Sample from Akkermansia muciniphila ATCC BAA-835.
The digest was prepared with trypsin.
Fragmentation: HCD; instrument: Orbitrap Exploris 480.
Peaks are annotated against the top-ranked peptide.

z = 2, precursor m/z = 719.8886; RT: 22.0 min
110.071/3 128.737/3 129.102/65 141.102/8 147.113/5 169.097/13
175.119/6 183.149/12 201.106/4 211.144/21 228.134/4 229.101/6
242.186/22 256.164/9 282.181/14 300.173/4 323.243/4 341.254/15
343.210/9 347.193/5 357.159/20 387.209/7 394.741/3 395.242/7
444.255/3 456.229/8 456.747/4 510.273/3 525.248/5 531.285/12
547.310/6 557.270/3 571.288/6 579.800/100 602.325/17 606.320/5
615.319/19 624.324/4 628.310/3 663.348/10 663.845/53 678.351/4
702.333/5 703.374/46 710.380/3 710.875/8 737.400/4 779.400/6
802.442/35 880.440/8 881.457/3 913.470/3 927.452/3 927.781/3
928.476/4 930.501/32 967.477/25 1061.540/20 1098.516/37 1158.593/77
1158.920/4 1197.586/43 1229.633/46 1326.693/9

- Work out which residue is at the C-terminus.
  K, lysine.

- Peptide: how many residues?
  13 residues in total.

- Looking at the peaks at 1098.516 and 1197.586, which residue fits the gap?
  They sit 99.070 apart, and that matches valine (V) (residue mass 99.068).

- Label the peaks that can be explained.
  147.11 = y1, 347.19 = y3, 547.31 = y5, 678.35 = y6, 779.40 = y7, 880.44 = y8, 967.48 = y9, 1098.52 = y10, 1197.59 = y11, 663.35 = y12^2+, 242.19 = b2, 341.25 = b3, 129.10 = y1-H2O, 323.24 = b3-H2O, 710.88 = precursor-H2O^2+

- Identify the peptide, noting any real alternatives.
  {"LKVMSTTMSIAEK": "99%"}